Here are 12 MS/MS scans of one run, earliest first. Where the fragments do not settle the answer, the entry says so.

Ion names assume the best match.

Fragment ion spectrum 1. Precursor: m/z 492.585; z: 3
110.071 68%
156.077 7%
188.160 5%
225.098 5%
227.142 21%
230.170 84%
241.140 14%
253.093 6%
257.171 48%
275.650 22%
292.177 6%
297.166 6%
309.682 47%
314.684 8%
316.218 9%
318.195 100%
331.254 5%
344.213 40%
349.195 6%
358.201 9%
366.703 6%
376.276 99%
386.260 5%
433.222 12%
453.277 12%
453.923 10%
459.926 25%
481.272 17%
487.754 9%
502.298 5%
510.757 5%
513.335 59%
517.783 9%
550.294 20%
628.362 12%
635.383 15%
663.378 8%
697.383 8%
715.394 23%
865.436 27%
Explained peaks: 376.276 (y1), 513.335 (y2), 257.171 (y2 2+), 628.362 (y3), 314.684 (y3 2+), 715.394 (y4), 358.201 (y4 2+), 344.213 (b1), 481.272 (b2), 241.140 (b2 2+), 697.383 (y4-H2O), 349.195 (y4-H2O 2+), 517.783 (y7-H3PO4 2+), 550.294 (b3-H3PO4), 275.650 (b3-H3PO4 2+), 663.378 (b4-H3PO4), 865.436 (b6-H3PO4), 433.222 (b6-H3PO4 2+), 316.218 (a1), 453.277 (a2), 459.926 (p-H3PO4 3+), 225.098 (int. DH-CO), 253.093 (int. DH), 110.071 (immonium H), 230.170 (cleaved tag)
Best hit: [TMT6plex]-NHS[Phospho]ISDHK[TMT6plex]
Match confidence: 99%
Monoisotopic mass: 1474.7335 Da; Explained intensity: 72%; Bonds covered: 6 of 7

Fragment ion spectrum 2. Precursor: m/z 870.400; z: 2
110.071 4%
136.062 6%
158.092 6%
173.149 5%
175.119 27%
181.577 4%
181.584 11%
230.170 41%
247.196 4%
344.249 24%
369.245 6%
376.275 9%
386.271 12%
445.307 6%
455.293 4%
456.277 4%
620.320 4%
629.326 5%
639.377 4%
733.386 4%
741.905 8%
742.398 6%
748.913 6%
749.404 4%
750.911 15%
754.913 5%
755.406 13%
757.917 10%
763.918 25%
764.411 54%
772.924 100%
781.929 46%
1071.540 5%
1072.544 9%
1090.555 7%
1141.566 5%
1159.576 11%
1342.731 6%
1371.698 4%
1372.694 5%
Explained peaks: 175.119 (y1), 386.271 (b1), 158.092 (y1-NH3), 733.386 (y7-H3PO4), 455.293 (b2-H3PO4), 639.377 (b4-H3PO4), 230.170 (cleaved tag)
Best hit: [TMT6plex]-RS[Phospho]PSTASTSTS[Phospho]LR
Match confidence: 15%
Other candidates: [TMT6plex]-RS[Phospho]PSTASTS[Phospho]TSLR [10%]; [TMT6plex]-RS[Phospho]PSTASTST[Phospho]SLR [10%]; [TMT6plex]-RSPS[Phospho]TASTSTS[Phospho]LR [10%]
Positional isomers that this scan does not fully resolve.

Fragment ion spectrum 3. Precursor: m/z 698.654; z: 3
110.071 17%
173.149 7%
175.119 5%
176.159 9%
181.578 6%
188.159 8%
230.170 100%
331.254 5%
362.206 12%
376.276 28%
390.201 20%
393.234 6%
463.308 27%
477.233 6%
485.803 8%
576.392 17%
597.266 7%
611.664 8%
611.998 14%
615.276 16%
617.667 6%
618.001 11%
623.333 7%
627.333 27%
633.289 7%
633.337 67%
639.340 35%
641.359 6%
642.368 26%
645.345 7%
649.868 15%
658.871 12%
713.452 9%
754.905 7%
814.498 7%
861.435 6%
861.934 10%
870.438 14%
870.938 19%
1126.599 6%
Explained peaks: 376.276 (y1), 463.308 (y2), 576.392 (y3), 713.452 (y4), 814.498 (y5), 485.803 (y6 2+), 642.368 (y9 2+), 390.201 (b1), 477.233 (b2), 362.206 (a1), 110.071 (immonium H), 230.170 (cleaved tag)
Best hit: [TMT6plex]-C[Carbamidomethyl]SS[Phospho]S[Phospho]PSERTHISK[TMT6plex]
Match confidence: 55%
Other candidates: [TMT6plex]-C[Carbamidomethyl]SSS[Phospho]PS[Phospho]ERTHISK[TMT6plex] [25%]; [TMT6plex]-C[Carbamidomethyl]SS[Phospho]SPS[Phospho]ERTHISK[TMT6plex] [10%]
Positional isomers that this scan does not fully resolve.

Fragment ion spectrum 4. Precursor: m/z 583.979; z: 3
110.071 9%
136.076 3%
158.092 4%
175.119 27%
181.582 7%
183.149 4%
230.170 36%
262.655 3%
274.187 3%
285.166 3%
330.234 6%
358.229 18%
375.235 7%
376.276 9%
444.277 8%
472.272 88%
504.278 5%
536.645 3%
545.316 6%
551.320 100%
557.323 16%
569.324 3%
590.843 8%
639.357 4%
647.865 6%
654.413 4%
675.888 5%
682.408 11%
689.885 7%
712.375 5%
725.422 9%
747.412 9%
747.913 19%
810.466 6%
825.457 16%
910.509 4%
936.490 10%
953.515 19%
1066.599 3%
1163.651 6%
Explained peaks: 175.119 (y1), 274.187 (y2), 375.235 (y3), 504.278 (y4), 358.229 (b1), 472.272 (b2), 569.324 (b3), 682.408 (b4), 810.466 (b5), 158.092 (y1-NH3), 590.843 (y10-H3PO4 2+), 647.865 (y11-H3PO4 2+), 639.357 (b9-H3PO4 2+), 689.885 (b10-H3PO4 2+), 330.234 (a1), 444.277 (a2), 654.413 (a4), 551.320 (p-H3PO4 3+), 230.170 (cleaved tag)
Best hit: [TMT6plex]-QNPLQLS[Phospho]RETVR
Match confidence: 98%
Monoisotopic mass: 1748.9137 Da; Explained intensity: 68%; Bonds covered: 9 of 11

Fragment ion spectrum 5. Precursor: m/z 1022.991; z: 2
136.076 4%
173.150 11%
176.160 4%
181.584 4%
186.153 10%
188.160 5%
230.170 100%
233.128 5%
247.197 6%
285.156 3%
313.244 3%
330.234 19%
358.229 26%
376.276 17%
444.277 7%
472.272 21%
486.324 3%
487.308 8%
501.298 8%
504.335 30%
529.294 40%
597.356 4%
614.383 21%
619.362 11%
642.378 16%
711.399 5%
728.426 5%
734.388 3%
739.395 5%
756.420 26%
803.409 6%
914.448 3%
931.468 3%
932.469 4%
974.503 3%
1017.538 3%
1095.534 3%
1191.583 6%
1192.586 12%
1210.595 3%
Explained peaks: 376.276 (y1), 504.335 (y2), 619.362 (y3), 734.388 (y4), 358.229 (b1), 472.272 (b2), 529.294 (b3), 642.378 (b4), 756.420 (b5), 486.324 (y2-H2O), 487.308 (y2-NH3), 803.409 (y5-H3PO4), 931.468 (y6-H3PO4), 1191.583 (y8-H3PO4), 739.395 (b5-NH3), 330.234 (a1), 444.277 (a2), 501.298 (a3), 614.383 (a4), 728.426 (a5), 285.156 (int. NGI), 136.076 (immonium Y), 230.170 (cleaved tag), 932.469 (y6-H3PO4 M+1)
Best hit: [TMT6plex]-QNGINPYQS[Phospho]DDQK[TMT6plex]
Match confidence: 98%
Monoisotopic mass: 2043.9668 Da; Explained intensity: 82%; Bonds covered: 9 of 12

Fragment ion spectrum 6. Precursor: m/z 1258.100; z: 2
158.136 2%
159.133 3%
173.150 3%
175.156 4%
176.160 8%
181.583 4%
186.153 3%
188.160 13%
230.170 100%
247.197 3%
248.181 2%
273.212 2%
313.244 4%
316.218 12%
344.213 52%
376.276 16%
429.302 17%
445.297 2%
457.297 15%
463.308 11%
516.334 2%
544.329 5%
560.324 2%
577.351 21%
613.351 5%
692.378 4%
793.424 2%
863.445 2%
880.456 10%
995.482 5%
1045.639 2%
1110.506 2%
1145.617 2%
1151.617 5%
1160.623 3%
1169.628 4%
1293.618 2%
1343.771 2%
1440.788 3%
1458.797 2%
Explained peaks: 376.276 (y1), 463.308 (y2), 577.351 (y3), 692.378 (y4), 793.424 (y5), 880.456 (y6), 995.482 (y7), 1110.506 (y8), 344.213 (b1), 457.297 (b2), 544.329 (b3), 445.297 (y2-H2O), 560.324 (y3-NH3), 613.351 (b4-H3PO4), 316.218 (a1), 429.302 (a2), 516.334 (a3), 230.170 (cleaved tag)
Best hit: [TMT6plex]-NISS[Phospho]GK[TMT6plex]S[Phospho]IDDSTDNSK[TMT6plex]
Match confidence: 98%
Monoisotopic mass: 2514.1860 Da; Explained intensity: 78%; Bonds covered: 11 of 15

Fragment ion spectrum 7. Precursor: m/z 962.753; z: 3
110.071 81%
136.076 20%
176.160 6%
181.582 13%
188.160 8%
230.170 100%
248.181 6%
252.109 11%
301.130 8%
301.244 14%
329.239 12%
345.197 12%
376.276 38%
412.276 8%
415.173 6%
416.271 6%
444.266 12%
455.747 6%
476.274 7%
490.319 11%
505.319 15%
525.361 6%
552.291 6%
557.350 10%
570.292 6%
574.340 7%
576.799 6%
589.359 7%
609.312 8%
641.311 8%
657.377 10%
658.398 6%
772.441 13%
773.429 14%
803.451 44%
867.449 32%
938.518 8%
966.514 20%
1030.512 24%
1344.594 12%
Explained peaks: 376.276 (y1), 505.319 (y2), 329.239 (b1), 476.274 (b2), 589.359 (b3), 867.449 (b5), 1030.512 (b6), 641.311 (b8 2+), 574.340 (y3-H3PO4), 412.276 (b2-CH4SO), 525.361 (b3-CH4SO), 803.451 (b5-CH4SO), 966.514 (b6-CH4SO), 301.244 (a1), 252.109 (int. HN), 301.130 (int. YH), 415.173 (int. YHN), 110.071 (immonium H), 136.076 (immonium Y), 230.170 (cleaved tag)
Best hit: [TMT6plex]-VM[Oxidation]IYDYHNVPDDDNM[Oxidation]MS[Phospho]EK[TMT6plex]
Match confidence: 60%
Other candidates: [TMT6plex]-VM[Oxidation]IYDYHNVPDDDNMM[Oxidation]S[Phospho]EK[TMT6plex] [40%]
Positional isomers that this scan does not fully resolve.

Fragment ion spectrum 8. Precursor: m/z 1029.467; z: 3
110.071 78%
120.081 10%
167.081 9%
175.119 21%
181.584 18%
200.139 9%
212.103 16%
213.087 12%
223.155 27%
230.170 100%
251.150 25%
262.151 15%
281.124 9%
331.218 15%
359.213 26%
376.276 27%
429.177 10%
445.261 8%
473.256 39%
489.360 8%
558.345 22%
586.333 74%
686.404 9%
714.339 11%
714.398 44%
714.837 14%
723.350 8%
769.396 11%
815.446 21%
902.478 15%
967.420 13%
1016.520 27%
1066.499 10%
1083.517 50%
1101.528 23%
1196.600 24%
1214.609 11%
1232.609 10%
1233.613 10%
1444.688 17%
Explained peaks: 175.119 (y1), 262.151 (y2), 359.213 (b1), 473.256 (b2), 586.333 (b3), 714.398 (b4), 815.446 (b5), 902.478 (b6), 1016.520 (b7), 769.396 (y7-H3PO4), 1083.517 (y10-H3PO4), 1196.600 (y11-H3PO4), 1232.609 (b9-H3PO4), 1444.688 (b11-H3PO4), 331.218 (a1), 445.261 (a2), 558.345 (a3), 686.404 (a4), 212.103 (int. PN), 213.087 (int. PD), 223.155 (int. IH-CO), 251.150 (int. IH), 110.071 (immonium H), 120.081 (immonium F), 230.170 (cleaved tag), 1233.613 (b9-H3PO4 M+1)
Best hit: [TMT6plex]-ENLQTSNFS[Phospho]PDIHIGQENS[Phospho]PNISR
Match confidence: 90%
Other candidates: [TMT6plex]-ENLQTSNFS[Phospho]PDIHIGQENSPNIS[Phospho]R [5%]
Positional isomers that this scan does not fully resolve.
Monoisotopic mass: 3085.3746 Da; Explained intensity: 80%; Bonds covered: 9 of 23

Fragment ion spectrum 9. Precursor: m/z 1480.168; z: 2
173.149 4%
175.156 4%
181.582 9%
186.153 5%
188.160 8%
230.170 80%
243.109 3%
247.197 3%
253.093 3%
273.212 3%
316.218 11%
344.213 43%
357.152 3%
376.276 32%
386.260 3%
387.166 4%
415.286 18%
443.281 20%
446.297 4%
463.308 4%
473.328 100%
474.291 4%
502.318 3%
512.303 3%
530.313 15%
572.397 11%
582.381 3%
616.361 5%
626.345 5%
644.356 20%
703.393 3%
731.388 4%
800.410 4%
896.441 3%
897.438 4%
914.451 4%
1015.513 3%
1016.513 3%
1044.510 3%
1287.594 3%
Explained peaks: 376.276 (y1), 473.328 (y2), 572.397 (y3), 344.213 (b1), 443.281 (b2), 530.313 (b3), 644.356 (b4), 731.388 (b5), 512.303 (b3-H2O), 626.345 (b4-H2O), 800.410 (b6-H3PO4), 914.451 (b7-H3PO4), 316.218 (a1), 415.286 (a2), 502.318 (a3), 616.361 (a4), 703.393 (a5), 243.109 (int. NQ), 357.152 (int. NNQ), 230.170 (cleaved tag)
Best hit: [TMT6plex]-NVSNSS[Phospho]NFGGEAS[Phospho]YDNNQIVPK[TMT6plex]
Match confidence: 65%
Other candidates: [TMT6plex]-NVSNSS[Phospho]NFGGEASY[Phospho]DNNQIVPK[TMT6plex] [15%]
Positional isomers that this scan does not fully resolve.

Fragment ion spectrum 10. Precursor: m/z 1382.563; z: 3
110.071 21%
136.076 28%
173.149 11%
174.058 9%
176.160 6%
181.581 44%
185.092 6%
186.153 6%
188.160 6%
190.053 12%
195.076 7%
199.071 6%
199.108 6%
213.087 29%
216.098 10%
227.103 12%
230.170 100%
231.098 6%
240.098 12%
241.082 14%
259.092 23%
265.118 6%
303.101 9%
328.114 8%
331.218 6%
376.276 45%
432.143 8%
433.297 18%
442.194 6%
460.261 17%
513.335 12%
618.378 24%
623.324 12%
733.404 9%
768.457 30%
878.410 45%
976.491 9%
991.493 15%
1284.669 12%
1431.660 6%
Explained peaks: 376.276 (y1), 433.297 (y2), 618.378 (y4), 733.404 (y5), 976.491 (y7), 331.218 (b1), 460.261 (b2), 623.324 (b3), 878.410 (b6-H3PO4), 991.493 (b7-H3PO4), 136.076 (immonium Y), 230.170 (cleaved tag)
Best hit: [TMT6plex]-TEYAS[Phospho]DIASNADMNTAEDYDMTNGS[Phospho]INEDGQGK[TMT6plex]
Match confidence: 30%
Other candidates: [TMT6plex]-TEYAS[Phospho]DIAS[Phospho]NADMNTAEDYDMTNGSINEDGQGK[TMT6plex] [20%]; [TMT6plex]-TEYAS[Phospho]DIASNADMNTAEDYDMT[Phospho]NGSINEDGQGK[TMT6plex] [20%]; [TMT6plex]-TEYAS[Phospho]DIASNADMNT[Phospho]AEDYDMTNGSINEDGQGK[TMT6plex] [15%]
Positional isomers that this scan does not fully resolve.

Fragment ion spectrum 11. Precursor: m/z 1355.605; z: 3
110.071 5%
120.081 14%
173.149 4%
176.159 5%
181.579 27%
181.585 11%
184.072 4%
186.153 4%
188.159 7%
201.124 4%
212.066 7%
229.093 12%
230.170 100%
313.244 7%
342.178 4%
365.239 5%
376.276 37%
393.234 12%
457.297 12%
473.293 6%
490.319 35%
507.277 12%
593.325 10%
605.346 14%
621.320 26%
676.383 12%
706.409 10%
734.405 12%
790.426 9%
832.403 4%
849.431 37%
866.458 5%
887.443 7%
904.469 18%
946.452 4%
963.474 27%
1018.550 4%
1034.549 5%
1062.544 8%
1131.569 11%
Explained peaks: 376.276 (y1), 490.319 (y2), 605.346 (y3), 676.383 (y4), 790.426 (y5), 904.469 (y6), 393.234 (b1), 507.277 (b2), 621.320 (b3), 734.405 (b4), 849.431 (b5), 963.474 (b6), 1062.544 (b7), 473.293 (y2-NH3), 887.443 (y6-NH3), 832.403 (b5-NH3), 946.452 (b6-NH3), 1131.569 (b8-H3PO4), 365.239 (a1), 593.325 (a3), 706.409 (a4), 1034.549 (a7), 229.093 (int. NN), 342.178 (int. NNI), 120.081 (immonium F), 230.170 (cleaved tag)
Best hit: [TMT6plex]-YNNIDNVS[Phospho]IS[Phospho]SEDINNETFFNNNINNADNK[TMT6plex]
Match confidence: 30%
Other candidates: [TMT6plex]-YNNIDNVS[Phospho]ISS[Phospho]EDINNETFFNNNINNADNK[TMT6plex] [25%]; [TMT6plex]-YNNIDNVS[Phospho]ISSEDINNET[Phospho]FFNNNINNADNK[TMT6plex] [15%]; [TMT6plex]-YNNIDNVSIS[Phospho]S[Phospho]EDINNETFFNNNINNADNK[TMT6plex] [10%]
Positional isomers that this scan does not fully resolve.

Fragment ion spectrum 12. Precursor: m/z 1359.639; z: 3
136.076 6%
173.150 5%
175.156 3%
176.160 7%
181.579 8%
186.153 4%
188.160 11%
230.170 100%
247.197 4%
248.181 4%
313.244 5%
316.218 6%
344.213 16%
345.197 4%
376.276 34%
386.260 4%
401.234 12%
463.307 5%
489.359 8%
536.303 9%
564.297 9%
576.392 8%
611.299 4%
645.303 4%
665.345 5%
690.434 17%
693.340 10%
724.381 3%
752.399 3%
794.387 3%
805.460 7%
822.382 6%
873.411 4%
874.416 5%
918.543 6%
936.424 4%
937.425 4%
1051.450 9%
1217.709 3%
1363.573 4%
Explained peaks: 376.276 (y1), 489.359 (y2), 576.392 (y3), 690.434 (y4), 805.460 (y5), 918.543 (y6), 344.213 (b1), 401.234 (b2), 564.297 (b3), 693.340 (b4), 822.382 (b5), 936.424 (b6), 1051.450 (b7), 316.218 (a1), 536.303 (a3), 665.345 (a4), 794.387 (a5), 136.076 (immonium Y), 230.170 (cleaved tag), 937.425 (b6 M+1)
Best hit: [TMT6plex]-NGYEENDNNTLK[TMT6plex]Y[Phospho]NS[Phospho]IEEDANILDNSLK[TMT6plex]
Match confidence: 40%
Other candidates: [TMT6plex]-NGYEENDNNT[Phospho]LK[TMT6plex]YNS[Phospho]IEEDANILDNSLK[TMT6plex] [35%]; [TMT6plex]-NGYEENDNNT[Phospho]LK[TMT6plex]Y[Phospho]NSIEEDANILDNSLK[TMT6plex] [15%]
Positional isomers that this scan does not fully resolve.

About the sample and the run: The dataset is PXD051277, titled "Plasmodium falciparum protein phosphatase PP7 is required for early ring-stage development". Species sampled: Plasmodium falciparum 3D7. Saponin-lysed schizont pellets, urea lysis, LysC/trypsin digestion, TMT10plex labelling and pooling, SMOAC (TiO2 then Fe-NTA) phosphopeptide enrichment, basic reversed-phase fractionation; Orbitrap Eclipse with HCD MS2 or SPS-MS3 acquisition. Recorded for this sample: strain: 3D7 DiCre PP7-HA:loxP; material: schizonts (saponin-lysed parasite pellet); medium: RPMI 1640 with Albumax II in human erythrocytes; extract: SMOAC phosphopeptide enrichment, basic reversed-phase fractionation; tmt channels: vehicle (DMSO) vs rapamycin-induced PP7 disruption, 5 each; fraction: fraction 4. Proteolytic enzyme: trypsin. Fragmentation was carried out by HCD, with Orbitrap Eclipse as the instrument.